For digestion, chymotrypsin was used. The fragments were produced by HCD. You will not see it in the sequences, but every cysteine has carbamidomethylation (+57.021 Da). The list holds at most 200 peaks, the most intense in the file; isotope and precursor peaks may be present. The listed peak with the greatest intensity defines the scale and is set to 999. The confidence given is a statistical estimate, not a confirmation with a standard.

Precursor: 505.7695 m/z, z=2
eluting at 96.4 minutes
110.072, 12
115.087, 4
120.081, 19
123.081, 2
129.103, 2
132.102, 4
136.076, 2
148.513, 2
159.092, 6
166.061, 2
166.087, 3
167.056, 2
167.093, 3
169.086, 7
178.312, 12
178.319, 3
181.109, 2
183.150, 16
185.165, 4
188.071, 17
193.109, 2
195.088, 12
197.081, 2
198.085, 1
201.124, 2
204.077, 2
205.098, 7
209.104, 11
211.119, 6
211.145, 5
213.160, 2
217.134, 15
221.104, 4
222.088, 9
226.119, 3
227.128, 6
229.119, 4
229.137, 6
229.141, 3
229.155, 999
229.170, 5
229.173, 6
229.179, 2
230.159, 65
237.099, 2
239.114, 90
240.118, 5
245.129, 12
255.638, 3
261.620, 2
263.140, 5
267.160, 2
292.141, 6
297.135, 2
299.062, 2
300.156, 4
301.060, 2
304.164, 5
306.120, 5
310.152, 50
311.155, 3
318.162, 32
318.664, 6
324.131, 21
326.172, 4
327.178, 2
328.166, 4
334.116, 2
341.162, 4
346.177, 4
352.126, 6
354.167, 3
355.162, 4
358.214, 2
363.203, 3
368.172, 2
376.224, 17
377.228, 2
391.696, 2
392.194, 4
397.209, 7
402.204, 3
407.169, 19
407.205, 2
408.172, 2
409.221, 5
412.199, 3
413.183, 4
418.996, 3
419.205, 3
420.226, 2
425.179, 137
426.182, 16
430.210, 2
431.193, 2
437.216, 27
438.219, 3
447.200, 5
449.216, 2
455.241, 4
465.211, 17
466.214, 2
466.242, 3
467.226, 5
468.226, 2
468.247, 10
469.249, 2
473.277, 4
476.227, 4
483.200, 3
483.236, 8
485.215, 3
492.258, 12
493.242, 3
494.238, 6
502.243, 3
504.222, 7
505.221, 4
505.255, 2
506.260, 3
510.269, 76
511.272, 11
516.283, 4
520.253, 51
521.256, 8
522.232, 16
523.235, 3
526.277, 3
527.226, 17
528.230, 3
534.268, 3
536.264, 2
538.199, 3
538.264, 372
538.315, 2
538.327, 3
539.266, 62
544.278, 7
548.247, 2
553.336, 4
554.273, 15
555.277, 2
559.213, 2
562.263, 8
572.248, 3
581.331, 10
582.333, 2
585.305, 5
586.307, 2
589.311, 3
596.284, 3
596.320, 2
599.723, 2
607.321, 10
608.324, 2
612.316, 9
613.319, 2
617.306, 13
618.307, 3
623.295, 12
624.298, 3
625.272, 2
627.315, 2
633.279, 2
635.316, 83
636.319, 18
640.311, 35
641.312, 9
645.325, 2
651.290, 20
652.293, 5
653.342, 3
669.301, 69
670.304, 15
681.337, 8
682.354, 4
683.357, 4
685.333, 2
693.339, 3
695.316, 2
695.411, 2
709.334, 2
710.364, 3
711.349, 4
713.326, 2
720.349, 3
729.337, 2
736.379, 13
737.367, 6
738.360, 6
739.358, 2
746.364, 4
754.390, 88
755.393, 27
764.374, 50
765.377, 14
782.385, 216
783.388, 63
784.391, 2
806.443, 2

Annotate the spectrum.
[(132.102, "y1 +L"), (229.155, "y2 +P"), (376.224, "y3 +F"), (473.277, "y4 +P"), (239.114, "b2 +TH"), (310.152, "b3 +A"), (425.179, "b4 +D"), (538.264, "b5 +L"), (635.316, "b6 +P"), (318.162, "b6^2"), (782.385, "b7 +F"), (391.696, "b7^2"), (211.145, "y2-H2O"), (358.214, "y3-H2O"), (221.104, "b2-H2O"), (292.141, "b3-H2O"), (407.169, "b4-H2O"), (520.253, "b5-H2O"), (617.306, "b6-H2O"), (764.374, "b7-H2O"), (211.119, "a2"), (510.269, "a5"), (607.321, "a6"), (754.390, "a7"), (181.109, "internal-HA-CO"), (201.124, "internal-DL-CO"), (209.104, "internal-HA"), (217.134, "internal-PF-CO"), (229.119, "internal-DL"), (245.129, "internal-PF"), (300.156, "internal-ADL"), (324.131, "internal-HAD"), (326.172, "internal-DLP"), (397.209, "internal-ADLP"), (437.216, "internal-HADL"), (110.072, "imm H"), (120.081, "imm F"), (240.118, "b2 13C"), (311.155, "b3 13C"), (318.664, "b6^2 13C"), (327.178, "internal-DLP 13C"), (377.228, "y3 13C"), (408.172, "b4-H2O 13C"), (426.182, "b4 13C"), (438.219, "internal-HADL 13C"), (511.272, "a5 13C"), (521.256, "b5-H2O 13C"), (539.266, "b5 13C"), (608.324, "a6 13C"), (618.307, "b6-H2O 13C"), (636.319, "b6 13C"), (755.393, "a7 13C"), (765.377, "b7-H2O 13C"), (783.388, "b7 13C"), (784.391, "b7 13C2")]

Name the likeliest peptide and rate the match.
THADLPFPL
Conf.: 0.99

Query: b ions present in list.
b2, b3, b4, b5, b6 and b7.

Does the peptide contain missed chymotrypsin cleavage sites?
It has none.